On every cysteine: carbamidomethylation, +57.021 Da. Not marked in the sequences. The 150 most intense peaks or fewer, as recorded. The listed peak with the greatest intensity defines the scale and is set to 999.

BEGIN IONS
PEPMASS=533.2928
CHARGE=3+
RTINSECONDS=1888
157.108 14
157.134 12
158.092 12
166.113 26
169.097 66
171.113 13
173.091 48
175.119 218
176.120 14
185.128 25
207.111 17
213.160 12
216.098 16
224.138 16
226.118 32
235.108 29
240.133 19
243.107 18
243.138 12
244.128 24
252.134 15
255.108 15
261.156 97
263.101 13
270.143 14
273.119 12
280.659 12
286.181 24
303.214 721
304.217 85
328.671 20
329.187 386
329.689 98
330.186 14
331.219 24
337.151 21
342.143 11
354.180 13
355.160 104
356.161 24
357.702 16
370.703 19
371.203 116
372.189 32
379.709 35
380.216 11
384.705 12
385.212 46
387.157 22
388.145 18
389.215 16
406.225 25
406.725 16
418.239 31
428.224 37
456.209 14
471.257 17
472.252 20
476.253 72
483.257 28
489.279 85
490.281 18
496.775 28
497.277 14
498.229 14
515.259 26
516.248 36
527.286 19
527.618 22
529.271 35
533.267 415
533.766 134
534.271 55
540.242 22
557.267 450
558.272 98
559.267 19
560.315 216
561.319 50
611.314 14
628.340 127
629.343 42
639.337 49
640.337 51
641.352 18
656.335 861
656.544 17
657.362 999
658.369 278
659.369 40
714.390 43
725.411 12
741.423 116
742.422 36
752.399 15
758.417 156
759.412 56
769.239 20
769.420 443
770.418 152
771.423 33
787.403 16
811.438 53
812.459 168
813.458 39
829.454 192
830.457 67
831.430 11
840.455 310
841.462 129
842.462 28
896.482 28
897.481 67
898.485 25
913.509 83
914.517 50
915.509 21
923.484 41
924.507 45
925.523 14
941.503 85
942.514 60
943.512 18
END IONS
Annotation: 175.12 = y1 +R; 303.21 = y2 +K; 418.24 = y3 +D; 489.28 = y4 +A; 560.32 = y5 +A; 280.66 = y5²⁺; 657.36 = y6 +P; 329.19 = y6²⁺; 758.42 = y7 +T; 379.71 = y7²⁺; 829.45 = y8 +A; 371.20 = b3 +RVD; 428.22 = b4 +G; 557.27 = b5 +E; 656.34 = b6 +V; 328.67 = b6²⁺; 769.42 = b7 +L; 385.21 = b7²⁺; 840.46 = b8 +A; 941.50 = b9 +T; 471.26 = b9²⁺; 157.11 = y1-H2O; 158.09 = y1-NH3; 472.25 = y4-NH3; 640.34 = y6-NH3; 370.70 = y7-H2O²⁺; 811.44 = y8-H2O; 406.23 = y8-H2O²⁺; 354.18 = b3-NH3; 540.24 = b5-NH3; 752.40 = b7-NH3; 923.48 = b9-H2O; 529.27 = a5; 628.34 = a6; 741.42 = a7; 812.46 = a8; 913.51 = a9; 527.29 = prec-H2O³⁺; 527.62 = prec-NH3³⁺; 157.13 = internal LA-CO; 169.10 = internal PA; 173.09 = internal AT; 185.13 = internal LA; 213.16 = internal VL; 240.13 = internal PAA; 244.13 = internal DK; 252.13 = internal ATP-H2O; 270.14 = internal ATP; 355.16 = internal PAAD; 483.26 = internal PAADK; 176.12 = y1 isotope; 304.22 = y2 isotope; 329.69 = y6²⁺ isotope; 356.16 = internal PAAD isotope; 406.73 = y8-H2O²⁺ isotope; 490.28 = y4 isotope; 558.27 = b5 isotope; 561.32 = y5 isotope; 629.34 = a6 isotope; 658.37 = y6 isotope; 659.37 = y6 2nd isotope; 742.42 = a7 isotope; 770.42 = b7 isotope; 771.42 = b7 2nd isotope; 813.46 = a8 isotope; 830.46 = y8 isotope; 841.46 = b8 isotope; 842.46 = b8 2nd isotope; 914.52 = a9 isotope; 942.51 = b9 isotope; 943.51 = b9 2nd isotope
Likeliest peptide: RVDGEVLATPAADKR
Conf.: 0.99
Could also be: none found
Mods: none; Molecular formula: C67H116N22O23; Calculated mass: 1596.8584 Da; Mass error: -1.1 ppm; Intensity explained: 82%; Bonds covered: 12 of 14; Protein match: Succinate-semialdehyde dehydrogenase I, NADP-dependent (gabD, Q1LDH2); Residues: 125-139; Measured neutral mass: 1596.857 Da; Stretches of unproven order: R1-D3

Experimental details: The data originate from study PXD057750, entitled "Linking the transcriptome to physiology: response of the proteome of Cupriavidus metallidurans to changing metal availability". Sample: Cupriavidus metallidurans CH34. Conditions of this sample: medium: Tris-buffered mineral salt medium with sodium gluconate. The proteins underwent trypsin digestion. Acquisition: HCD on Orbitrap Exploris 480.